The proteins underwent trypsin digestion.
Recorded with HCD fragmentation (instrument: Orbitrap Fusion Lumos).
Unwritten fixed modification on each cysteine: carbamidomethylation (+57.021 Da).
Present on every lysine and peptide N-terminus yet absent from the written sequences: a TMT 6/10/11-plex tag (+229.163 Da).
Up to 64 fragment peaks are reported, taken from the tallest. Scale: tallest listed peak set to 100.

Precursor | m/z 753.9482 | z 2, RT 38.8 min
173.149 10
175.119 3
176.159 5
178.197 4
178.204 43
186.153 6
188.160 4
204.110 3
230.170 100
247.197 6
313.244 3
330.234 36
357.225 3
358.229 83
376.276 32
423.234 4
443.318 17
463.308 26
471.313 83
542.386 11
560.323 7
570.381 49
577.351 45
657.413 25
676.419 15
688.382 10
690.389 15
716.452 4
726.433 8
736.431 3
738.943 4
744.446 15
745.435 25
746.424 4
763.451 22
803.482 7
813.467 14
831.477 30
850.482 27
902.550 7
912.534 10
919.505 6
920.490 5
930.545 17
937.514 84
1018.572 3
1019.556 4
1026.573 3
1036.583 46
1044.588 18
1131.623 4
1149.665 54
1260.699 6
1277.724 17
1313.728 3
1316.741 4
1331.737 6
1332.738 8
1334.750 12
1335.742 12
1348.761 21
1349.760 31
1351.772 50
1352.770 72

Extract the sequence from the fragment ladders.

Precursor: m/z 753.9482; charge: 2+; neutral mass: 1505.882 Da.

y ions read from the C-terminal end; the starting point is water plus a proton (19.018):
y1 376.276: +357.258 = K(+229.16)
y2 463.308: +87.032 = S
y3 577.351: +114.043 = N
y4 676.419: +99.068 = V
y5 763.451: +87.032 = S
y6 850.482: +87.031 = S
y7 937.514: +87.032 = S
y8 1036.583: +99.069 = V
y9 1149.665: +113.082 = L/I
Last y ion to whole peptide (MH+): 357.22 = Q with the terminal +229.16

We read the b series from the N-terminus, starting from a proton (1.007):
b1 358.229: +357.222 = Q with the terminal +229.16
b2 471.313: +113.084 = L/I
b3 570.381: +99.068 = V
b4 657.413: +87.032 = S
b5 744.446: +87.033 = S
b6 831.477: +87.031 = S
b7 930.545: +99.068 = V
b8 1044.588: +114.043 = N
b9 1131.623: +87.035 = S
End of the b ladder to MH+ - H2O: 357.26 = K(+229.16)

The sequence assigned to this spectrum is QLVSSSVNSK, and its computed mass is 1505.882 Da. The mass differences alone cannot distinguish L from I.

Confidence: 99%
Assigned peaks:
y1 376.276
y2 463.308
y3 577.351
y4 676.419
y5 763.451
y6 850.482
y7 937.514
y8 1036.583
y9 1149.665
b1 358.229
b2 471.313
b3 570.381
b4 657.413
b5 744.446
b6 831.477
b7 930.545
b8 1044.588
b9 1131.623
y3-NH3 560.323
y5-NH3 746.424
y7-H2O 919.505
y7-NH3 920.490
y8-H2O 1018.572
y8-NH3 1019.556
b5-H2O 726.433
b6-H2O 813.467
b7-H2O 912.534
b8-H2O 1026.573
a1 330.234
a2 443.318
a3 542.386
a5 716.452
a6 803.482
a7 902.550
p-NH3++ 745.435
intact tag 230.170